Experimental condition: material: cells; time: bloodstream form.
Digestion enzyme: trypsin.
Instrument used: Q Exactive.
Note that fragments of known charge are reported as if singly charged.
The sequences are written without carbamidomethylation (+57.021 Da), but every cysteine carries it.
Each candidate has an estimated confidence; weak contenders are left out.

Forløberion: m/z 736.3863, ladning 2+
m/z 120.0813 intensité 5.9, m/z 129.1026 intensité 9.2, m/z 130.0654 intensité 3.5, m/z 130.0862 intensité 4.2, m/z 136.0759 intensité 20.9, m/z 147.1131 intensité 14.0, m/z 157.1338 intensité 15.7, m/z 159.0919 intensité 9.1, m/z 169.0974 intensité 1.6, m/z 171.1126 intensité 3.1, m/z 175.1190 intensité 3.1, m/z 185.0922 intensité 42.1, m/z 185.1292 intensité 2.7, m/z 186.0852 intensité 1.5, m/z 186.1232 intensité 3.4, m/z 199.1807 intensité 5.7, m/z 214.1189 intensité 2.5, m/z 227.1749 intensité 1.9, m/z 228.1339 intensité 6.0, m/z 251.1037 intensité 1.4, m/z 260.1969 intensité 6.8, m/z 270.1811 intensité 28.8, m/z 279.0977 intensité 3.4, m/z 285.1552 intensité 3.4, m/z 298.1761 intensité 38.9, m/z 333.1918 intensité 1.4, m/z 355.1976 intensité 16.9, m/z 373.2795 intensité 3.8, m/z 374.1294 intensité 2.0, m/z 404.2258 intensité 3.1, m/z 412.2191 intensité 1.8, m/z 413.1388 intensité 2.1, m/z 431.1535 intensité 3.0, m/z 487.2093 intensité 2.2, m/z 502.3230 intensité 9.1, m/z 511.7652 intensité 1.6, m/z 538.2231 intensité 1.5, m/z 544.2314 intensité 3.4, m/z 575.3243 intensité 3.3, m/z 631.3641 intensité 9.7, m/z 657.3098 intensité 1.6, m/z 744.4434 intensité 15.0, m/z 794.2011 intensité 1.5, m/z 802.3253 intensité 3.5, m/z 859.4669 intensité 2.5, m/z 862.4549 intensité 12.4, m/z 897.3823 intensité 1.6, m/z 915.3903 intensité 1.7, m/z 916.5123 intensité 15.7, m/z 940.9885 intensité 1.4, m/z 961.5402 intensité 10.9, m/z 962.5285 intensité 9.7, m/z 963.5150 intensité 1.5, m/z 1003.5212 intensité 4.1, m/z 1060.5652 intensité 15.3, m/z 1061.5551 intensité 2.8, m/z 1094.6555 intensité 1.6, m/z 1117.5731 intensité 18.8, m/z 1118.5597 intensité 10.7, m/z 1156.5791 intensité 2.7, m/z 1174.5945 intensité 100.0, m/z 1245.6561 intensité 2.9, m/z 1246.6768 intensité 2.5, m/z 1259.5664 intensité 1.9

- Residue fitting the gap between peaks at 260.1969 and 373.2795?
  Gap: 113.0826 | Match: leucine or isoleucine (L/I) | Residue mass: 113.0841

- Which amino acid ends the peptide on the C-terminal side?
  K = lysine.

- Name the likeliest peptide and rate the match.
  {"(+42.01)-AAIGGGSGDIEELLK": "confident, 99%"}

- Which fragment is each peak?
  129.1026 -> y(1)-H2O, 130.0862 -> y(1)-NH3, 147.1131 -> y(1), 157.1338 -> internal AI-CO, 171.1126 -> internal IG, 185.0922 -> b(2), 185.1292 -> internal AI, 199.1807 -> internal LL-CO, 227.1749 -> internal LL, 228.1339 -> internal IGG, 260.1969 -> y(2), 270.1811 -> a(3), 285.1552 -> internal IGGG, 298.1761 -> b(3), 355.1976 -> b(4), 373.2795 -> y(3), 412.2191 -> b(5), 502.3230 -> y(4), 631.3641 -> y(5), 744.4434 -> y(6), 859.4669 -> y(7), 1003.5212 -> y(9), 1117.5731 -> y(11), 1156.5791 -> y(12)-H2O, 1174.5945 -> y(12)

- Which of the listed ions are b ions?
  b2, b3, b4 and b5.